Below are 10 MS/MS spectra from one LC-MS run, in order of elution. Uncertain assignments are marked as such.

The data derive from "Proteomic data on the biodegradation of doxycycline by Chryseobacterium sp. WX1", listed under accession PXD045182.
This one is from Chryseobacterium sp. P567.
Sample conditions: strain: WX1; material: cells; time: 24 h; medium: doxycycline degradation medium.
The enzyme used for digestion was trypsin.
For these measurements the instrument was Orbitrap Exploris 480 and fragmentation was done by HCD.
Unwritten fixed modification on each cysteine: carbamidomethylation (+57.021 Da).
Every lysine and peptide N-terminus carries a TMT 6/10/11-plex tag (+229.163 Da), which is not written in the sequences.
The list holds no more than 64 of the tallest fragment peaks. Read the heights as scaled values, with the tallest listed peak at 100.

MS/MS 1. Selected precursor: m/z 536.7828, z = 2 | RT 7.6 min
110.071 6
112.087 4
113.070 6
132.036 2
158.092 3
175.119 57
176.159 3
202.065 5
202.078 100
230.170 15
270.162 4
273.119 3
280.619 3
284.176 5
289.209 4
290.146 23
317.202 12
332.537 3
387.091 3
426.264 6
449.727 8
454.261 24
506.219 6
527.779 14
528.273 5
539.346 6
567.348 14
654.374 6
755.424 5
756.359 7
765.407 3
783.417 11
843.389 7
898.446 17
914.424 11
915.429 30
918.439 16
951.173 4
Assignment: SHISEDR (strong)
Theoretical neutral mass: 1071.5512 Da; Stretches of unproven order: none
Peak labels:
  175.119 y1
  454.261 b2
  290.146 y2
  898.446 b6
  230.170 intact tag
  527.779 parent-H2O 2+
  567.348 b3
  317.202 b1
  783.417 b5
  449.727 b6 2+
  756.359 y6
  654.374 b4
  426.264 a2
  506.219 y4
  539.346 a3
  110.071 imm H
  528.273 parent-NH3 2+
  755.424 a5
  112.087 imm R-NH3
  289.209 a1
  273.119 y2-NH3
  158.092 y1-NH3
  765.407 b5-H2O

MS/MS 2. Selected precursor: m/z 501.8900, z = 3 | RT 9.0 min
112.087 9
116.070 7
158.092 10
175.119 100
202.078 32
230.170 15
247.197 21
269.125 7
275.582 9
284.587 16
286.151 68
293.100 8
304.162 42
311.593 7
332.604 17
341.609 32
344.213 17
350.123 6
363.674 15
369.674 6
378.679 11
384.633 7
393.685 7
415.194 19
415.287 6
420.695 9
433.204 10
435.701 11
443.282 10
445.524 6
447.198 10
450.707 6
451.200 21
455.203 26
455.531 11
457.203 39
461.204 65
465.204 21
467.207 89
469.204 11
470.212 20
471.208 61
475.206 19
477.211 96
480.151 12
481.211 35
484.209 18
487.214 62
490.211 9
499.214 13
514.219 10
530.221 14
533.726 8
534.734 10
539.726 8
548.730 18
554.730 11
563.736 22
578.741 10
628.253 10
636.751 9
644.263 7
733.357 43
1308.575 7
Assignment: not identified

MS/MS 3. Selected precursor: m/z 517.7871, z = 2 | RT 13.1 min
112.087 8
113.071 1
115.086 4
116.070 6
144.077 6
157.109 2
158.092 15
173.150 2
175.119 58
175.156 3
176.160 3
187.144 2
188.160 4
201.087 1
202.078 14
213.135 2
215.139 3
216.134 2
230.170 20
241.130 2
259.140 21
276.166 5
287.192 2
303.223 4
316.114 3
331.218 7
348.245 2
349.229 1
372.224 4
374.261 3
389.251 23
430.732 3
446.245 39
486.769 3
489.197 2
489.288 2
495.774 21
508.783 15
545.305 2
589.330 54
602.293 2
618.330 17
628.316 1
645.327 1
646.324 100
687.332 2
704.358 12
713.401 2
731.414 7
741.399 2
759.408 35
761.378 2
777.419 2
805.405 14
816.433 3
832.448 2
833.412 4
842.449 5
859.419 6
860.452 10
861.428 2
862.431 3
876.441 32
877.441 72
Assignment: TDAEITR (moderate)
Peak labels:
  646.324 b4
  175.119 y1
  589.330 y5
  446.245 b2
  759.408 b5
  389.251 y3
  259.140 y2-NH3
  230.170 intact tag
  618.330 a4
  158.092 y1-NH3
  508.783 parent-H2O 2+
  704.358 y6
  860.452 b6
  112.087 imm R-NH3
  731.414 a5
  331.218 b1
  276.166 y2
  842.449 b6-H2O
  303.223 a1
  372.224 y3-NH3
  215.139 internal-IT
  316.114 internal-DAE
  741.399 b5-H2O
  489.288 a3
  687.332 y6-NH3
  187.144 internal-IT-CO
  157.109 y1-H2O
  201.087 internal-AE
  628.316 b4-H2O

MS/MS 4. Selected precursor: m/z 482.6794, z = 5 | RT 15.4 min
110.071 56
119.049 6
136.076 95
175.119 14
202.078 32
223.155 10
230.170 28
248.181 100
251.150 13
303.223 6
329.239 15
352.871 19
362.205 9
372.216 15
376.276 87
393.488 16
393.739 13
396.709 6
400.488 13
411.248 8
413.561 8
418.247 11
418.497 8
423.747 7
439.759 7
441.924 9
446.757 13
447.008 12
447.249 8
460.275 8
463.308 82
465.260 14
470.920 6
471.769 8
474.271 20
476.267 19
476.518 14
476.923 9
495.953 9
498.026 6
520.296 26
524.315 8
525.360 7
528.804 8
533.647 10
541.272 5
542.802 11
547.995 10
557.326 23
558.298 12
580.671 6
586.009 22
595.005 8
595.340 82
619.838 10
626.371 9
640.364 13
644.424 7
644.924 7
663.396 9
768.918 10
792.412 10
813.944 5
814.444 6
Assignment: none found

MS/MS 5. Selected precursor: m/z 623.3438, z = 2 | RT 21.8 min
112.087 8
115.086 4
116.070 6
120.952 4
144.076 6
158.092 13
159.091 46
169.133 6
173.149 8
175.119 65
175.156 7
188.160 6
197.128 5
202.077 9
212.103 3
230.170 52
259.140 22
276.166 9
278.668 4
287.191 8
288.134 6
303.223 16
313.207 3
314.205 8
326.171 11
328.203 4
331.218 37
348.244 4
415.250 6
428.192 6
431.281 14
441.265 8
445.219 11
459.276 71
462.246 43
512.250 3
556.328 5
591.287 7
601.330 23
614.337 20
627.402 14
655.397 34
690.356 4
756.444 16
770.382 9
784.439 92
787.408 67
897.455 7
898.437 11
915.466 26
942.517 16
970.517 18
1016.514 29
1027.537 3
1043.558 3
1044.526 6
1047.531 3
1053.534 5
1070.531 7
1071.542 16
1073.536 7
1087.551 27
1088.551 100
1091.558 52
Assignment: TQPVEWTR (very strong)
Theoretical neutral mass: 1244.6716 Da; Stretches of unproven order: none
Peak labels:
  784.439 b5
  459.276 b2
  787.408 y6
  175.119 y1
  230.170 intact tag
  159.091 imm W
  462.246 y3
  331.218 b1
  655.397 b4
  915.466 y7
  259.140 y2-NH3
  614.337 parent-H2O 2+
  970.517 b6
  756.444 a5
  942.517 a6
  303.223 a1
  627.402 a4
  431.281 a2
  158.092 y1-NH3
  898.437 y7-NH3
  445.219 y3-NH3
  326.171 internal-PVE
  276.166 y2
  770.382 y6-NH3
  441.265 b2-H2O
  112.087 imm R-NH3
  591.287 y4
  897.455 y7-H2O
  169.133 internal-PV-CO
  288.134 internal-WT
  556.328 b3
  197.128 internal-PV
  690.356 y5
  512.250 internal-PVEW

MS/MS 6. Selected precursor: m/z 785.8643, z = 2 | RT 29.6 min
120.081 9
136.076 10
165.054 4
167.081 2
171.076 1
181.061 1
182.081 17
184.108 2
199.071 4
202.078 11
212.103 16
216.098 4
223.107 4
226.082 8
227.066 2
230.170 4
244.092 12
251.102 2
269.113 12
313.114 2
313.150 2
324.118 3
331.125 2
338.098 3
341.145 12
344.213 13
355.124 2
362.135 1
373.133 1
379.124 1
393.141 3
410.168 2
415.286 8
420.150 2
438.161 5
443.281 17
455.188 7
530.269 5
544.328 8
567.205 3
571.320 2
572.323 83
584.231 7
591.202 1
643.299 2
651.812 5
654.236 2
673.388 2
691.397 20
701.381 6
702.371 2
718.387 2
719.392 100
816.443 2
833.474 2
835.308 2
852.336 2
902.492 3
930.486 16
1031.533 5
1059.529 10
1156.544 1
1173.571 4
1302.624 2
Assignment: NVEFPNENESY (very strong)
Theoretical neutral mass: 1569.7150 Da; Protein match: 3-methyl-2-oxobutanoate hydroxymethyltransferase (panB, A0A411DP04); Stretches of unproven order: none
Peak labels:
  719.392 b4
  572.323 b3
  691.397 a4
  182.081 y1
  443.281 b2
  930.486 b6
  212.103 internal-PN
  344.213 b1
  244.092 internal-NE
  341.145 internal-PNE
  269.113 y2
  1059.529 b7
  136.076 imm Y
  120.081 imm F
  544.328 a3
  415.286 a2
  226.082 internal-NE-H2O
  455.188 internal-PNEN
  584.231 internal-PNENE
  701.381 b4-H2O
  1031.533 a7
  230.170 intact tag
  216.098 internal-NE-CO
  1173.571 b8
  902.492 a6
  313.114 internal-NES-H2O
  331.125 internal-NES
  816.443 b5
  251.102 y2-H2O
  184.108 internal-PN-CO
  1302.624 b9
  852.336 y7
  702.371 b4-NH3
  355.124 internal-ENE-H2O
  835.308 y7-NH3
  1156.544 b8-NH3
  373.133 internal-ENE

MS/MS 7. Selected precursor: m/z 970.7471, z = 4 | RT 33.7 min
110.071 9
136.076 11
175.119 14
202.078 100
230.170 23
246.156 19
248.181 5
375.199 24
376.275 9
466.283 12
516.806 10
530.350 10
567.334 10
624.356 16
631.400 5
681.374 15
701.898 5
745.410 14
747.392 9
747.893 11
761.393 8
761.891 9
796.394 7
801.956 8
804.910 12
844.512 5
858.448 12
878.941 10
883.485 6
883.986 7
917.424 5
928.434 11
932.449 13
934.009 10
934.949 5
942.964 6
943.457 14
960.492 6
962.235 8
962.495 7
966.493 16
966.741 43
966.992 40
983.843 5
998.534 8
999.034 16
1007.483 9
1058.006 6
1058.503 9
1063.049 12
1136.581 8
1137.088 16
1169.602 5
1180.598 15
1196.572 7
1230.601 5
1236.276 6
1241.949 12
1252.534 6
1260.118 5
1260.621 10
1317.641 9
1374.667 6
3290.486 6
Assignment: unknown

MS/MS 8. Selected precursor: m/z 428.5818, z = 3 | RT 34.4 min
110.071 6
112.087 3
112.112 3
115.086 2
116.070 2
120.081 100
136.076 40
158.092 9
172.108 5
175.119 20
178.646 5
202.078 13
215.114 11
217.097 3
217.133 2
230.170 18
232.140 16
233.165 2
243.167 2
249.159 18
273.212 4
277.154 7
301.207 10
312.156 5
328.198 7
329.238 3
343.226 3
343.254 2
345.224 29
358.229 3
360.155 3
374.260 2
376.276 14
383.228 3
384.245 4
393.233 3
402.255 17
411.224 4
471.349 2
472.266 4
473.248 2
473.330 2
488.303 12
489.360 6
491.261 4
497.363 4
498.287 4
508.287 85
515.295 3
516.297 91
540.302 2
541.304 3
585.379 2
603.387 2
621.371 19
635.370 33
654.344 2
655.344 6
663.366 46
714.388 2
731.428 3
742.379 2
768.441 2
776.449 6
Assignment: ATNFLYLGR (very strong)
Theoretical neutral mass: 1282.7237 Da; Stretches of unproven order: none
Peak labels:
  120.081 imm F
  516.297 b3
  508.287 y4
  663.366 b4
  136.076 imm Y
  635.370 a4
  345.224 y3
  175.119 y1
  621.371 y5
  230.170 intact tag
  249.159 internal-LY-CO
  402.255 b2
  232.140 y2
  488.303 a3
  215.114 y2-NH3
  301.207 b1
  158.092 y1-NH3
  328.198 y3-NH3
  277.154 internal-LY
  776.449 b5
  498.287 b3-H2O
  491.261 y4-NH3
  384.245 b2-H2O
  273.212 a1
  112.087 imm R-NH3
  374.260 a2
  768.441 y6

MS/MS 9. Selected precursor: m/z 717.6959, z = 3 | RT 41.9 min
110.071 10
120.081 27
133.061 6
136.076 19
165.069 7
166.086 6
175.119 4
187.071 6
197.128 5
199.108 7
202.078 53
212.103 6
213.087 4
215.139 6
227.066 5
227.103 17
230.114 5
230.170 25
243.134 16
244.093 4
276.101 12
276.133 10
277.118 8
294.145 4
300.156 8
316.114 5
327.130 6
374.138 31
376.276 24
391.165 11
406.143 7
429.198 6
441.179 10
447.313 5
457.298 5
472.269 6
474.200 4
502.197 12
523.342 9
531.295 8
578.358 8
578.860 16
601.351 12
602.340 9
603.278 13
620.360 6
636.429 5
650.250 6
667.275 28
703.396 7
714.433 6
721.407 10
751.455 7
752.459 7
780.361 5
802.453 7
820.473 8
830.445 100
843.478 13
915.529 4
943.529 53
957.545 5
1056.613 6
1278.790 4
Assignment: ATEADLIIEGEIPEM(ox)QF (very strong)
Theoretical neutral mass: 2150.0656 Da; Protein match: CoA transferase subunit B (EU348_08700, A0A411DLL2); Stretches of unproven order: A1-E3, D5-L6, E9-E11, P13-E14
Peak labels:
  830.445 b6
  943.529 b7
  374.138 internal-PEM(ox)
  667.275 y5
  120.081 imm F
  230.170 intact tag
  603.278 y5-CH4SO
  502.197 internal-PEM(ox)Q
  276.133 y2-H2O
  441.179 y3
  602.340 b4
  300.156 internal-ADL
  277.118 y2-NH3
  531.295 b3
  802.453 a6
  650.250 y5-NH3
  1056.613 b8
  429.198 internal-EADL
  166.086 y1
  316.114 internal-EAD
  780.361 y6
  294.145 y2
  915.529 a7

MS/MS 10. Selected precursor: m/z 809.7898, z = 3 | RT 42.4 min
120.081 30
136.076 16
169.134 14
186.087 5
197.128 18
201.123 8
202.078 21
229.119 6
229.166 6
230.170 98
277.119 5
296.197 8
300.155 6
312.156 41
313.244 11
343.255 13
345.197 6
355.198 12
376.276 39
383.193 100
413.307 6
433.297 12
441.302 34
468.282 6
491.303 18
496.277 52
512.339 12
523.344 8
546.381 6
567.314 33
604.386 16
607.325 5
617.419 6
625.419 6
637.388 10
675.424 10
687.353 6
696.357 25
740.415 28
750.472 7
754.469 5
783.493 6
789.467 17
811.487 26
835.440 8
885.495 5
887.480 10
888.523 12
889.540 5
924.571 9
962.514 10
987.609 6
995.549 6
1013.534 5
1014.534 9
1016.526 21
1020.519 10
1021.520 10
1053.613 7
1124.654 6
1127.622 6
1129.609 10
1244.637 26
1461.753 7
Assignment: LPNADFEIDPVVVNALDK (very strong)
Theoretical neutral mass: 2426.3463 Da; Stretches of unproven order: P2-D5, P10-V11
Peak labels:
  230.170 intact tag
  312.156 internal-DPV
  376.276 y1
  120.081 imm F
  740.415 b5
  1244.637 b9
  1016.526 b7
  491.303 y2
  789.467 y5
  604.386 y3
  343.255 b1
  675.424 y4
  887.480 b6
  1129.609 b8
  296.197 internal-PVV
  987.609 y7
  300.155 internal-ALD